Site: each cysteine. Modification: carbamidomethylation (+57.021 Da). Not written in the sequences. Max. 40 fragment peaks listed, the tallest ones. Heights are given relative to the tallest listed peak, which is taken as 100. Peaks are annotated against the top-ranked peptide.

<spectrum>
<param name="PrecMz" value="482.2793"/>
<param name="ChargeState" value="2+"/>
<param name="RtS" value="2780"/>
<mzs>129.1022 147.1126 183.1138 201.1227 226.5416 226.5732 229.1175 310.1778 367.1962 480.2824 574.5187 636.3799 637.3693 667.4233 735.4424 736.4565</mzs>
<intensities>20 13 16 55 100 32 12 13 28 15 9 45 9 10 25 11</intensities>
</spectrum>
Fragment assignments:
147.11  y1
310.18  y2
367.20  y3
480.28  y4
636.38  y6
735.44  y7
229.12  b2
129.10  y1-H2O
201.12  a2
Proposed peptide: EVVGVIGYK
Confidence: firm
Alternative assignments: none
Modifications: none | Formula: C45H74N10O13 | Intensity explained: 55% | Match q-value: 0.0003 | Observed mass: 962.544 Da | Order not fixed by the main ion series: E1-V2, G4-V5

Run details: Proteins were subjected to digestion with trypsin. For these measurements the instrument was Orbitrap Exploris 480.